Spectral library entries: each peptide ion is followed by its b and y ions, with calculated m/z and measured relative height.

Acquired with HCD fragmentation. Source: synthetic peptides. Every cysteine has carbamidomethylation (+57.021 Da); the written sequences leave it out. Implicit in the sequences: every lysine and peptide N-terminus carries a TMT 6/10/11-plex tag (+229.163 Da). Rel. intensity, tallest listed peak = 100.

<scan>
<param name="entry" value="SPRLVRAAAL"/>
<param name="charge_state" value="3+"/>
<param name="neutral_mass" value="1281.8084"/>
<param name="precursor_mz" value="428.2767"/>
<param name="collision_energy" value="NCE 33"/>
<mass>132.102 285.682 203.139 317.202 483.814 600.383 713.467 391.758 501.314 342.224 540.846 469.809 505.327 576.364</mass>
<rel_int>100 59 43 41 35 27 27 16 14 8 5 3 3 3</rel_int>
<label>"y1" "b3^2+" "y2" "b1" "y9^2+" "y6" "y7" "b5^2+" "y5" "b4^2+" "b8^2+" "b6^2+" "b7^2+" "b9^2+"</label>
</scan>

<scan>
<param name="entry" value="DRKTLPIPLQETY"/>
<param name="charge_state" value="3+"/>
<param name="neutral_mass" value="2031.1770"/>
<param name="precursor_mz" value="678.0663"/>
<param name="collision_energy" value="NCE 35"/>
<mass>641.916 746.984 811.014 182.081 283.129 585.374 875.535 690.442 536.848 345.197 750.367 1282.825 480.306 926.059 1072.688 429.782</mass>
<rel_int>100 56 38 37 29 28 25 23 20 4 4 4 3 3 2 1</rel_int>
<label>"b7^2+" "b9^2+" "b10^2+" "y1" "y2" "b6^2+" "b11^2+" "b8^2+" "b5^2+" "b1" "y6" "b7" "b4^2+" "b12^2+" "b5" "b3^2+"</label>
</scan>

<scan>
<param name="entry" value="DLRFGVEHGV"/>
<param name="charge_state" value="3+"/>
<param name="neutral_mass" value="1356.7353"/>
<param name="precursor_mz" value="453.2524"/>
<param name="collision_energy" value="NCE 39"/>
<mass>523.795 345.197 459.274 409.740 118.086 175.108 307.695 312.167 458.281 507.280 620.835 818.472 917.541 1046.583 381.229 441.209 592.325</mass>
<rel_int>100 54 30 21 13 13 10 9 8 2 2 2 2 2 1 1 1</rel_int>
<label>"b7^2+" "b1" "b6^2+" "b5^2+" "y1" "y2" "b3^2+" "y3" "b2" "y9^2+" "b9^2+" "b5" "b6" "b7" "b4^2+" "y4" "b8^2+"</label>
</scan>

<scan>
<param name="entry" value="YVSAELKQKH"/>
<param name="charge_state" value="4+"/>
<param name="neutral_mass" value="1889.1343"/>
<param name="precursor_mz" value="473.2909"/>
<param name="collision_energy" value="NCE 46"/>
<mass>393.234 156.077 579.334 492.302 650.371 779.414 513.335 499.829 625.381 641.393 556.371 892.498 257.171 620.893 656.411 689.411 699.927 371.250</mass>
<rel_int>100 70 59 53 28 24 18 12 7 5 4 4 3 2 2 2 2 1</rel_int>
<label>"b1" "y1" "b3" "b2" "b4" "b5" "y2" "y4^2+" "b7^2+" "y3" "y5^2+" "b6" "y2^2+" "y6^2+" "y7^2+" "b8^2+" "y8^2+" "y5^3+"</label>
</scan>

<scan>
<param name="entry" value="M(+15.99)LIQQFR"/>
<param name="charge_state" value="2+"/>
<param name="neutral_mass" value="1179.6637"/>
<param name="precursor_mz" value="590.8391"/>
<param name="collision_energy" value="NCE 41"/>
<mass>175.119 804.473 691.389 490.290 578.305 377.206 603.374 322.187 450.246 731.432 859.491</mass>
<rel_int>100 50 27 23 21 19 18 17 12 10 8</rel_int>
<label>"y1" "y6" "y5" "b2" "y4" "b1" "b3" "y2" "y3" "b4" "b5"</label>
</scan>

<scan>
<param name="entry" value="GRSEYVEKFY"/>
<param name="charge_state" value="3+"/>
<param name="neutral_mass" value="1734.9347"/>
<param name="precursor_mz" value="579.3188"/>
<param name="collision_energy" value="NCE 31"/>
<mass>815.450 686.407 330.187 525.775 914.518 461.253 1077.582 329.150 704.403 411.719 1050.542 222.150 182.081 1293.656 265.666 777.938 659.367 822.431 1206.624</mass>
<rel_int>100 89 75 71 43 32 32 29 25 21 21 18 14 14 11 11 7 7 7</rel_int>
<label>"y4" "y3" "b4^2+" "b7^2+" "y5" "b6^2+" "y6" "y2" "b8^2+" "b5^2+" "b7" "b2^2+" "y1" "y8" "b3^2+" "b9^2+" "b4" "b5" "y7"</label>
</scan>

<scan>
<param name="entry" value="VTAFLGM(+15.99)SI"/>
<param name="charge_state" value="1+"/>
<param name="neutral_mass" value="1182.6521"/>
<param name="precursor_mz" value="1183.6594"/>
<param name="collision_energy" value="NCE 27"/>
<mass>761.476 648.392 501.323 818.497 965.533 329.239 430.286 1052.565 855.428 683.343 536.275 423.191 754.380 366.169</mass>
<rel_int>100 87 47 41 28 26 23 20 8 6 4 3 3 2</rel_int>
<label>"b5" "b4" "b3" "b6" "b7" "b1" "b2" "b8" "y8" "y6" "y5" "y4" "y7" "y3"</label>
</scan>

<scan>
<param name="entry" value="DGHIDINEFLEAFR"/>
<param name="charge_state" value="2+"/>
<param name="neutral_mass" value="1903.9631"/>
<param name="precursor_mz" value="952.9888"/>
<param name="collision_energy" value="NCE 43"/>
<mass>539.278 175.119 345.197 767.389 393.224 562.283 402.219 497.761 1138.589 782.420 652.362 322.187 1253.616 522.267 880.473 635.351 1025.505 635.817 911.462 994.516 1123.558 1366.700 1560.781 627.312 1503.759</mass>
<rel_int>100 71 68 66 58 52 44 39 37 26 24 15 12 9 9 8 8 7 7 7 7 7 6 3 2</rel_int>
<label>"b3" "y1" "b1" "b5" "y3" "b8^2+" "b2" "b7^2+" "y9" "y6" "b4" "y2" "y10" "y4" "b6" "y5" "y8" "b9^2+" "y7" "b7" "b8" "y11" "y13" "y10^2+" "y12"</label>
</scan>

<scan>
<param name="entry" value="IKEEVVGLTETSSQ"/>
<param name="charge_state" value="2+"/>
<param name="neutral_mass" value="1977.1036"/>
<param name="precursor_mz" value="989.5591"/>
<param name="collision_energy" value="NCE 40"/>
<mass>607.381 663.924 958.597 147.076 234.108 1057.666 1213.756 714.447 1156.734 829.555 343.254 778.969 1326.840 321.140 422.188 1427.887</mass>
<rel_int>100 32 32 26 24 22 16 14 12 11 8 8 5 3 2 2</rel_int>
<label>"b7^2+" "b8^2+" "b4" "y1" "y2" "b5" "b7" "b9^2+" "b6" "b3" "b1" "b10^2+" "b8" "y3" "y4" "b9"</label>
</scan>

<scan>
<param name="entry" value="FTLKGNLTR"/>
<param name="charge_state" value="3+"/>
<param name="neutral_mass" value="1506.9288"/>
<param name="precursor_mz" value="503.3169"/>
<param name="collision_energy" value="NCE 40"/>
<mass>560.350 175.119 478.286 474.818 566.356 377.239 667.416 616.892 591.370 515.832 276.167 459.290 917.573 389.251 1131.705 1030.657 195.129 1119.693</mass>
<rel_int>100 87 28 27 26 23 22 15 14 10 8 7 7 6 6 4 2 2</rel_int>
<label>"b6^2+" "y1" "b2" "b4^2+" "y8^2+" "b1" "b8^2+" "b7^2+" "b3" "y7^2+" "y2" "y6^2+" "y6" "y3" "y8" "y7" "y3^2+" "b6"</label>
</scan>

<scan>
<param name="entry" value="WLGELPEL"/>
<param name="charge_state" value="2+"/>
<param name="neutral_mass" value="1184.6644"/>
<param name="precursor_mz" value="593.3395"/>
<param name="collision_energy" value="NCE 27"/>
<mass>828.482 358.197 715.398 1054.577 471.281 132.102 261.145 529.334 416.250 586.355</mass>
<rel_int>100 77 38 8 7 4 3 3 2 2</rel_int>
<label>"b5" "y3" "b4" "b7" "y4" "y1" "y2" "b2" "b1" "b3"</label>
</scan>

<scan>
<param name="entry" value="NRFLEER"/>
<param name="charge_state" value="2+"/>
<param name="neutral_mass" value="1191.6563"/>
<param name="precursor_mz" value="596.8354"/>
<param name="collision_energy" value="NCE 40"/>
<mass>175.119 304.162 889.509 693.357 509.780 344.213 445.258 500.314 546.288 760.467 433.204 647.383 380.737 425.233 849.458</mass>
<rel_int>100 83 26 16 13 10 9 9 7 6 4 4 2 2 2</rel_int>
<label>"y1" "y2" "b5" "y5" "b6^2+" "b1" "b5^2+" "b2" "y4" "b4" "y3" "b3" "b4^2+" "y6^2+" "y6"</label>
</scan>

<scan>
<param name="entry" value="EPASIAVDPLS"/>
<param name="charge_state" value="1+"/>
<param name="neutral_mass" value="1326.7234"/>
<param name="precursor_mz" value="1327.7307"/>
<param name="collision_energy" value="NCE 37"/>
<mass>614.335 359.213 798.456 727.419 1012.551 527.303 897.524 456.266 316.187 431.214 1109.604 219.134</mass>
<rel_int>100 97 83 63 49 30 18 16 6 2 2 1</rel_int>
<label>"b4" "b1" "b6" "b5" "b8" "b3" "b7" "b2" "y3" "y4" "b9" "y2"</label>
</scan>

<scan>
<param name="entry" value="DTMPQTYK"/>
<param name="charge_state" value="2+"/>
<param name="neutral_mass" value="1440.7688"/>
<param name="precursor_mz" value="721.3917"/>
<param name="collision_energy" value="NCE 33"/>
<mass>865.498 577.285 376.276 446.245 345.197 549.297 539.339 640.387 1097.586 1066.508 903.444 996.539 802.397 768.445 433.253 674.338</mass>
<rel_int>100 84 51 51 45 27 25 22 14 13 12 12 10 6 4 4</rel_int>
<label>"y5" "b3" "y1" "b2" "b1" "y7^2+" "y2" "y3" "y7" "b7" "b6" "y6" "b5" "y4" "y5^2+" "b4"</label>
</scan>